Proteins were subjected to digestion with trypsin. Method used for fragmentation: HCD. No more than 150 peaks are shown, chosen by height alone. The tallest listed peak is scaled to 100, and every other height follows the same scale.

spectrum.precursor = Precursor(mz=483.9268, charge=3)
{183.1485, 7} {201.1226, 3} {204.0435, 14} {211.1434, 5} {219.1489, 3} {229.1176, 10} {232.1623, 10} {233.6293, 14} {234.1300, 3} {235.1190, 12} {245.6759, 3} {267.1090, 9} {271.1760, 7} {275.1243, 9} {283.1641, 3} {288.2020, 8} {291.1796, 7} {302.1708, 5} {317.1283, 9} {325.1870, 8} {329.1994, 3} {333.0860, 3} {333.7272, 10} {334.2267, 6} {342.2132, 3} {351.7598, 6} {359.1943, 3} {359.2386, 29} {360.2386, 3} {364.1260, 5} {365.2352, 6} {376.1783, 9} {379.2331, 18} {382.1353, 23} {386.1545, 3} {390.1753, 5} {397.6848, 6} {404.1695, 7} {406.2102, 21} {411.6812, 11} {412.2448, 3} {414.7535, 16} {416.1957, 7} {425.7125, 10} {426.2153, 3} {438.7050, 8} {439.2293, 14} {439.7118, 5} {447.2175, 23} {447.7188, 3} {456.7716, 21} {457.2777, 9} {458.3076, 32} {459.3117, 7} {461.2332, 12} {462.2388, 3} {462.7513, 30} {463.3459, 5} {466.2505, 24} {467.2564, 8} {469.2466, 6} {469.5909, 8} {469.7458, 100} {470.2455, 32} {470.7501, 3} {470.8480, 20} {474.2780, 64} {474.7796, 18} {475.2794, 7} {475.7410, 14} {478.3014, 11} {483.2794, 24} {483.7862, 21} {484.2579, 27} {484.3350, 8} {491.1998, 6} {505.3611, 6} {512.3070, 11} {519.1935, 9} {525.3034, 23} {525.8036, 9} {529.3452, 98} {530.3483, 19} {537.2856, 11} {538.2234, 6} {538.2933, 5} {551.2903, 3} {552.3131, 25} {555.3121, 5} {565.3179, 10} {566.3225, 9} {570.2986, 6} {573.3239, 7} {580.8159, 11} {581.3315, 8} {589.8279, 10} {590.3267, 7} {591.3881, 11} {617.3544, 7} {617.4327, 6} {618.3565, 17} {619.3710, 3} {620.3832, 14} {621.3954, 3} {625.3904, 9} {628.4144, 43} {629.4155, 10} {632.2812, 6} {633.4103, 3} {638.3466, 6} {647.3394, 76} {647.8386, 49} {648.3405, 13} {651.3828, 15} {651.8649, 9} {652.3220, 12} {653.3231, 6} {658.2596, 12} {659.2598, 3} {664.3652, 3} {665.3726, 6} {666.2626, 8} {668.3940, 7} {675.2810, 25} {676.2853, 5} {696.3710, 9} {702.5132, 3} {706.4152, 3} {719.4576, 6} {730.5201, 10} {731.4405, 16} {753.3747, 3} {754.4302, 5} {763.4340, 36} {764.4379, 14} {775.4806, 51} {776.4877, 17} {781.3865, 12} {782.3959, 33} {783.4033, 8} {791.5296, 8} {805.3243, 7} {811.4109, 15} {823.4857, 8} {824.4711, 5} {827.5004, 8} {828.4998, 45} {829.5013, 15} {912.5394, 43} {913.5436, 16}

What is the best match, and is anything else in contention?
- (carb)-IDEHHFVAVALR (99%)

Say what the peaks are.
| m/z | ion |
|---|---|
| 271.18 | y2-17 |
| 288.20 | y2 |
| 342.21 | y3-17 |
| 359.24 | y3 |
| 360.24 | y3 M+1 |
| 364.13 | DEH-18 internal |
| 382.14 | DEH internal |
| 386.15 | EHH-18 internal |
| 404.17 | EHH internal |
| 411.68 | b6^2 |
| 456.77 | y8^2 |
| 457.28 | y8^2 M+1 |
| 458.31 | y4 |
| 459.31 | y4 M+1 |
| 519.19 | DEHH internal |
| 525.30 | y9^2 |
| 525.80 | y9^2 M+1 |
| 529.35 | y5 |
| 530.35 | y5 M+1 |
| 538.22 | b4 |
| 580.82 | y10-18^2 |
| 589.83 | y10^2 |
| 590.33 | y10^2 M+1 |
| 628.41 | y6 |
| 629.42 | y6 M+1 |
| 647.34 | y11^2 |
| 647.84 | y11^2 M+1 |
| 648.34 | y11^2 M+2 |
| 675.28 | b5 |
| 676.29 | b5 M+1 |
| 775.48 | y7 |
| 776.49 | y7 M+1 |
| 912.54 | y8 |
| 913.54 | y8 M+1 |

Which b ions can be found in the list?
b4, b5 and b6.